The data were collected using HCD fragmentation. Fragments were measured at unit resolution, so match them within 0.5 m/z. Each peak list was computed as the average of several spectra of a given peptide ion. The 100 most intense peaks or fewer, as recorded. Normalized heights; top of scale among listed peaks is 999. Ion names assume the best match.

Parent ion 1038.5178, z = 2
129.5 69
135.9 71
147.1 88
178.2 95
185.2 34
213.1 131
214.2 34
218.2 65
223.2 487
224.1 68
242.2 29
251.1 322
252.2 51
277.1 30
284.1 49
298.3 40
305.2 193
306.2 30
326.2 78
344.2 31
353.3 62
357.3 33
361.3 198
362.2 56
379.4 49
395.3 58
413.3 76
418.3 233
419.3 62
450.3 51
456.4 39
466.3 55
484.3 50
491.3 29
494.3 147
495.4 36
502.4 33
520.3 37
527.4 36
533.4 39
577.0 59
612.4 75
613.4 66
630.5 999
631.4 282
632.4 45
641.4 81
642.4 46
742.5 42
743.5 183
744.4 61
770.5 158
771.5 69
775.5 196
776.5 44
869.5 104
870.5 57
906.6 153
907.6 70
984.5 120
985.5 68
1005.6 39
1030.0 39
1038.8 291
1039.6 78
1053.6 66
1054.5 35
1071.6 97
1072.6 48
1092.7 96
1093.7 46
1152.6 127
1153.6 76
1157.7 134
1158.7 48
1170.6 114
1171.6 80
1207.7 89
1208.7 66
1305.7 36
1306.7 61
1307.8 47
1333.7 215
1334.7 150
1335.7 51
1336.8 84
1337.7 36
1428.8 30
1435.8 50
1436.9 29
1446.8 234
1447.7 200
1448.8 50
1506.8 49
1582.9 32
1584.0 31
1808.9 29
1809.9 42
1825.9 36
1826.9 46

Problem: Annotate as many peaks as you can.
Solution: 147.1 (y1); 218.2 (y2); 223.2 (a2); 251.1 (b2); 305.2 (y3); 361.3 (b3-H2O); 379.4 (b3); 418.3 (y4); 419.3 (y4 13C); 466.3 (a4); 494.3 (b4); 495.4 (b4 13C); 533.4 (y5); 612.4 (y6-H2O); 630.5 (y6); 631.4 (y6 13C); 641.4 (b5); 742.5 (a6); 743.5 (y7); 744.4 (y7 13C); 770.5 (b6); 771.5 (b6 13C); 869.5 (b7); 870.5 (b7 13C); 906.6 (y8); 907.6 (y8 13C); 984.5 (b8); 985.5 (b8 13C); 1005.6 (y9); 1053.6 (b9-H2O); 1071.6 (b9); 1072.6 (b9 13C); 1092.7 (y10); 1093.7 (y10 13C); 1152.6 (b10-H2O); 1170.6 (b10); 1171.6 (b10 13C); 1207.7 (y11); 1208.7 (y11 13C); 1305.7 (a11); 1306.7 (y12); 1307.8 (y12 13C); 1333.7 (b11); 1334.7 (b11 13C); 1428.8 (b12-H2O); 1435.8 (y13); 1436.9 (y13 13C); 1446.8 (b12); 1447.7 (b12 13C); 1582.9 (y14); 1584.0 (y14 13C); 1808.9 (y16-NH3); 1825.9 (y16); 1826.9 (y16 13C)

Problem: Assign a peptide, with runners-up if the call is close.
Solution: {"HIQDFEVDSVYIPDISAK": 0.99}

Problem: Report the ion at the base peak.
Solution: m/z 630.5, ion y6, the last 6 residues (PDISAK), charge 1+.

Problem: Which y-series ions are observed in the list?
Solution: y1, y2, y3, y4, y5, y6, y7, y8, y9, y10, y11, y12, y13, y14 and y16.

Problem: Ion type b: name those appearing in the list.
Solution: b2, b3, b4, b5, b6, b7, b8, b9, b10, b11 and b12.

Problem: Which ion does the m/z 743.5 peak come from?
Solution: m/z: 743.5 | Ion: y7 | Description: the last 7 residues (IPDISAK), charge 1+